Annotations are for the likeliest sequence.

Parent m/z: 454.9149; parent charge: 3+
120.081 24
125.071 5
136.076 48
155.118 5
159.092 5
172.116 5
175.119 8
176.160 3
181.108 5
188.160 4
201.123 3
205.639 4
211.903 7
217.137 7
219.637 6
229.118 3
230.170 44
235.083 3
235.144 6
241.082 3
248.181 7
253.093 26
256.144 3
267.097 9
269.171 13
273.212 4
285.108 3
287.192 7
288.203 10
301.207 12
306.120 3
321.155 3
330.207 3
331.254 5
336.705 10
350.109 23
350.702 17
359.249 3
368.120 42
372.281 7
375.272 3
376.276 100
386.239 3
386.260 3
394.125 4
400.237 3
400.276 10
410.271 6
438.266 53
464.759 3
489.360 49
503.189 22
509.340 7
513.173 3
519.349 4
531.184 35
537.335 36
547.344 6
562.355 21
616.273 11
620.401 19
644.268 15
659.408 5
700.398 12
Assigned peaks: 376.28 y1+ +K(+229.16), 489.36 y2+ +L, 620.40 y3+ +M, 253.09 b2+ +HD, 368.12 b3+ +D, 531.18 b4+ +Y, 644.27 b5+ +L, 359.25 y1-NH3+, 235.08 b2-H2O+, 350.11 b3-H2O+, 513.17 b4-H2O+, 503.19 a4+, 616.27 a5+, 394.13 internal DDY, 136.08 Imm-Y, 230.17 intact tag
Ranking: {"HDDYLVMLK(+229.16)": "99%"}
Molecular formula: C59[13C]4H100N13[15N]O17S
Precursor error: +0.9 ppm
Intensity explained: 53%
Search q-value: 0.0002
Source protein: RNA transcription, translation and transport factor protein (RTRAF, Q9CQE8)
Protein positions: 146-154
Species: Mus musculus
Neutral mass: 1361.723 Da
Residues the ladder does not order: H1-D2

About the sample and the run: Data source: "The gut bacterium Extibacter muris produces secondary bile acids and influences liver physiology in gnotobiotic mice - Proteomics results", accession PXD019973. The analysed material came from Mus musculus. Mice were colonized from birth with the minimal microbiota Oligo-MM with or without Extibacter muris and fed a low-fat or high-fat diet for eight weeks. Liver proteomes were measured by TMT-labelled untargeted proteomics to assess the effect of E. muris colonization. Recorded for this sample: material: liver. enzyme=trypsin. The instrument used was Q Exactive HF.